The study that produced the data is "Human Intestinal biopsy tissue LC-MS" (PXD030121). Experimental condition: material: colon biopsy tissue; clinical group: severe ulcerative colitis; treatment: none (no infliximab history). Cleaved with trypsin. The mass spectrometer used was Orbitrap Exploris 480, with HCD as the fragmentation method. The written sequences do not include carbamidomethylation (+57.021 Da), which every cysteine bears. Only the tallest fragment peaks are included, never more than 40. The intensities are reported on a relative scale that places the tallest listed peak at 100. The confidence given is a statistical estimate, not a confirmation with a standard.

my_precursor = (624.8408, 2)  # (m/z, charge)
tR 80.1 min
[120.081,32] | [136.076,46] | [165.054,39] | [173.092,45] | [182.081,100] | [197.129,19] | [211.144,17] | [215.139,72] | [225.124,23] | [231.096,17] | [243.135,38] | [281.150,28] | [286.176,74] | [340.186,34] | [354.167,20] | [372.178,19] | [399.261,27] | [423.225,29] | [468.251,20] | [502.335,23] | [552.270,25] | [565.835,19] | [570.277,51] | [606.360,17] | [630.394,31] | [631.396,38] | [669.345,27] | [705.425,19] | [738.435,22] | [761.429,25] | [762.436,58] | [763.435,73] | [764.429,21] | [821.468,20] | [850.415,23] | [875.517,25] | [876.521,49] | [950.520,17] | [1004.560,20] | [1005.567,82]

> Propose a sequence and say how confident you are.
TALLPLETEVY
Estimated probability: 99%
Alternatives: n/a

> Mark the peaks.
136.076 immonium Y; 173.092 b(2); 182.081 y(1); 281.150 y(2); 286.176 b(3); 340.186 internal-PLE; 399.261 b(4); 570.277 internal-PLETE; 669.345 internal-PLETEV; 738.435 b(7); 821.468 b(8)-H2O; 850.415 y(7); 950.520 b(9)-H2O

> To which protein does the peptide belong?
PML-RARA-regulated adapter molecule 1 (PRAM1, Q96QH2), residues 642 to 652.

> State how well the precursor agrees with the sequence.
That is an error of +1.7 ppm, since the calculated m/z is 624.8397.

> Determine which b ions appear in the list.
b2, b3, b4 and b7.

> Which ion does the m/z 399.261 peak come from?
Peak at m/z 399.261, assigned b(4): the first 4 residues (TALL), charge 1+.